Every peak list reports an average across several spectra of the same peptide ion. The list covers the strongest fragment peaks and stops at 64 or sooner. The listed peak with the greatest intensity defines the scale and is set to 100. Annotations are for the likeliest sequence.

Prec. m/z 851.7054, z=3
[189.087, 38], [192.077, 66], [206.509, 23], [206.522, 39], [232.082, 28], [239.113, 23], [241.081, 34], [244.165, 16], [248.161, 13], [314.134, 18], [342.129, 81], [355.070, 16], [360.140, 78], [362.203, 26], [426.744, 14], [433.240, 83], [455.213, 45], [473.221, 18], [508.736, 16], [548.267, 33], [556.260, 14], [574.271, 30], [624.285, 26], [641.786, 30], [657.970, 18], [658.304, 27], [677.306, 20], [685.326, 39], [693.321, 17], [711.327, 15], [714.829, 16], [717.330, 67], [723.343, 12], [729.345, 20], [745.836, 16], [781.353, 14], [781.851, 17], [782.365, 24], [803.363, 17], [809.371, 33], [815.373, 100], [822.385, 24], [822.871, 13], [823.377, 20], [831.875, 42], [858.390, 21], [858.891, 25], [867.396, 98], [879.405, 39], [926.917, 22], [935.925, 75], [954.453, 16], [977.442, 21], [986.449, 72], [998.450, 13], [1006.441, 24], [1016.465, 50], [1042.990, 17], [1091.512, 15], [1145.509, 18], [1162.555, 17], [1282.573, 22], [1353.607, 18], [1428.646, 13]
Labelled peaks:
ion	m/z
internal TH	239.113
y2	248.161
y4	362.203
y5	433.240
y10++	508.736
y6	548.267
y12++	641.786
y13++	677.306
y7	685.326
y21+++	729.345
y14++	745.836
y15++	781.353
y15++ 13C	781.851
y15++ 13C2	782.365
y8	822.385
y16-H2O++	822.871
y16-H2O++ 13C	823.377
y16++	831.875
y17-H2O++	858.390
y17-H2O++ 13C	858.891
y17++	867.396
y9	879.405
y18-H2O++	926.917
y18++	935.925
y19-H2O++	977.442
y19++	986.449
y10-H2O	998.450
y10	1016.465
y20++	1042.990
y11	1145.509
y12	1282.573
y13	1353.607
Best candidate: AT[Phospho]DTLTHATAHAHEHGHHDAGGTK, probability 80% or ATDT[Phospho]LTHATAHAHEHGHHDAGGTK, probability 20%
The site of the modification is ambiguous.
Protein match: Cytochrome bo(3) ubiquinol oxidase subunit 3 (cyoC, P0ABJ3); Residues: 2-25; Taxon: Escherichia coli

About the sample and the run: Species: Escherichia coli. Fragmented using HCD.